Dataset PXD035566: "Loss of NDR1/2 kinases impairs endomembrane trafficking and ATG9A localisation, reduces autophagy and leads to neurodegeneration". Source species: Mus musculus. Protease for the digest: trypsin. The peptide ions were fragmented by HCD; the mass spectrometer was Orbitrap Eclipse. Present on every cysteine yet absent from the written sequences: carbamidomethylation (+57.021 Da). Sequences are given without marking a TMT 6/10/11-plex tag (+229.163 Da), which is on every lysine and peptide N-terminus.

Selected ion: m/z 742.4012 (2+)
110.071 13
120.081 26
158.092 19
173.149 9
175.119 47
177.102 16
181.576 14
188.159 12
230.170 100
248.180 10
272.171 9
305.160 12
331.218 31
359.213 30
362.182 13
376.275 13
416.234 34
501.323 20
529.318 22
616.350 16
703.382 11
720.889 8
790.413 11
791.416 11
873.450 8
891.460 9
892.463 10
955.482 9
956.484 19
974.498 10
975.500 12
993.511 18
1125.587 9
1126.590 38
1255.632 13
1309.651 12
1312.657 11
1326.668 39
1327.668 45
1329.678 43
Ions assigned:
175.12 → y1
955.48 → y9
1125.59 → y11
359.21 → b1
416.23 → b2
529.32 → b3
616.35 → b4
703.38 → b5
790.41 → b6
891.46 → b7
158.09 → y1-NH3
305.16 → y2-NH3
362.18 → y3-NH3
873.45 → b7-H2O
974.50 → b8-H2O
331.22 → a1
501.32 → a3
120.08 → imm F
230.17 → intact tag
Match: EGISSSTTLGFR
Match confidence: 99%
Mods: only the fixed ones
Matched intensity: 54%
Backbone bonds with an ion: 8 of 11
Organism: Mus musculus
Observed mass: 1482.788 Da
Stretches of unproven order: T8-F11